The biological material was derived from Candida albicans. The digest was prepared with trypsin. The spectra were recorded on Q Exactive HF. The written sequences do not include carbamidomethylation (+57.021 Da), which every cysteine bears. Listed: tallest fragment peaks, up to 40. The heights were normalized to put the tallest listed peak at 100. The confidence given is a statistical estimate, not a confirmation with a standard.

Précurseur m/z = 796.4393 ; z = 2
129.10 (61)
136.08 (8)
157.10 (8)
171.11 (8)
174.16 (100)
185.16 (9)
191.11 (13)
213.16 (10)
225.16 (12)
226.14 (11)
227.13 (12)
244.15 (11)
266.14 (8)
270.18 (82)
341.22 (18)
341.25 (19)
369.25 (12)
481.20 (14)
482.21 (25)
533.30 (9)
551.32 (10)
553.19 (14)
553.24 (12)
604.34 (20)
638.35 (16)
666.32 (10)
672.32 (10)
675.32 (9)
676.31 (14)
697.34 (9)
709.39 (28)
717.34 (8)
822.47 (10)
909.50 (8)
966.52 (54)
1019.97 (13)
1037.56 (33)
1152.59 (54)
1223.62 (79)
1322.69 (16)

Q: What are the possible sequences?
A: VGLVADAGSLASSGFIK, probability 0.99

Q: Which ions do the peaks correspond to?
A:
551.32 y5
638.35 y6
709.39 y7
822.47 y8
909.50 y9
966.52 y10
1037.56 y11
1152.59 y12
1223.62 y13
1322.69 y14
157.10 b2
270.18 b3
369.25 b4
533.30 y5-H2O
129.10 a2
341.25 a4
171.11 int GL
185.16 int LV-CO
213.16 int LV
341.22 int GLVA

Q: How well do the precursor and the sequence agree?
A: The theoretical value, m/z 796.4381, yields a relative error of +1.5 ppm.

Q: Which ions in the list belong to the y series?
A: y5, y6, y7, y8, y9, y10, y11, y12, y13 and y14.

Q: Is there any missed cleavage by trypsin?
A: Zero.

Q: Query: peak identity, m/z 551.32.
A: That's y5 at m/z 551.32, in other words the last 5 residues (SGFIK), charge 1+.